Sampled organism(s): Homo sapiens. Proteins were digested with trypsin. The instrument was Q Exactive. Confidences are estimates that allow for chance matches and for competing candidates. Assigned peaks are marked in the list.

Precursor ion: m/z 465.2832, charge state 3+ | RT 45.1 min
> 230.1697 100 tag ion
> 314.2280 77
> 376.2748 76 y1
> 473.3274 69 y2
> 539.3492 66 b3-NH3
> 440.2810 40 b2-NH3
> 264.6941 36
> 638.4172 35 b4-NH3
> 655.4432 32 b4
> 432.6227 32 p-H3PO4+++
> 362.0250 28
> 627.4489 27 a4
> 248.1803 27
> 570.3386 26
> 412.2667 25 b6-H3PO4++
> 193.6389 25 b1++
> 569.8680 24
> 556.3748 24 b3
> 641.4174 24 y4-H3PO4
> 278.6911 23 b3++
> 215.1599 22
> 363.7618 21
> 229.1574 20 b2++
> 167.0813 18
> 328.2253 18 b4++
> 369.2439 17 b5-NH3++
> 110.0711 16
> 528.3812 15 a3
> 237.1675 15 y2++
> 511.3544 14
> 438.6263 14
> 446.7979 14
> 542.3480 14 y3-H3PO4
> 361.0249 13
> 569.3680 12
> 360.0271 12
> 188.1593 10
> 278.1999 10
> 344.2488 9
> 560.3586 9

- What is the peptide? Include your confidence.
  (tmt)-RAVVVS(ph)PK(tmt) 99%

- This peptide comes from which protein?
  Cyclin-K (CCNK, O75909), residues 335 to 342.

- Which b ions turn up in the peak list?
  b1, b2, b3 and b4.

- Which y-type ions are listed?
  y1 and y2.